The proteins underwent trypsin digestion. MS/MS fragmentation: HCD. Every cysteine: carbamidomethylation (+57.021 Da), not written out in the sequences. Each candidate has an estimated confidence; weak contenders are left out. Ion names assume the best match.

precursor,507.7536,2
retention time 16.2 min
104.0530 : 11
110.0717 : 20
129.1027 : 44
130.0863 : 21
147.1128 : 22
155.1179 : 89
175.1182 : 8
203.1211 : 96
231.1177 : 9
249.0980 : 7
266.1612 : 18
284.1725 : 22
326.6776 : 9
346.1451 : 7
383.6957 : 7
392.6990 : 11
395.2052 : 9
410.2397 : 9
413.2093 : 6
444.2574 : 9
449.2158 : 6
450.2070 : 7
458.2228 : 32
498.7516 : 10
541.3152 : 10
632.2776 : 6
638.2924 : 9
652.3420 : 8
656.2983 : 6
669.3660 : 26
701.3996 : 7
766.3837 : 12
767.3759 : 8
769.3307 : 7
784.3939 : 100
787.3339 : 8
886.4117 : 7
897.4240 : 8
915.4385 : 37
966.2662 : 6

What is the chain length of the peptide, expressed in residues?
Residues: 8.

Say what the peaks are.
104.0530 = immonium M; 110.0717 = immonium H; 129.1027 = y1-H2O; 130.0863 = y1-NH3; 147.1128 = y1; 203.1211 = a2; 231.1177 = b2; 266.1612 = y2-H2O; 284.1725 = y2; 326.6776 = y5-NH3^2+; 346.1451 = b3; 383.6957 = y6-H2O^2+; 392.6990 = y6^2+; 395.2052 = y3-H2O; 413.2093 = y3; 449.2158 = y7-H2O^2+; 458.2228 = y7^2+; 498.7516 = precursor-H2O^2+; 541.3152 = y4; 652.3420 = y5-NH3; 669.3660 = y5; 766.3837 = y6-H2O; 767.3759 = y6-NH3; 784.3939 = y6; 897.4240 = y7-H2O; 915.4385 = y7

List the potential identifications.
VMDQKEHK
Probability correct: 99%

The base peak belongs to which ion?
Peak m/z 784.3939 -> y6: the last 6 residues (DQKEHK), charge 1+.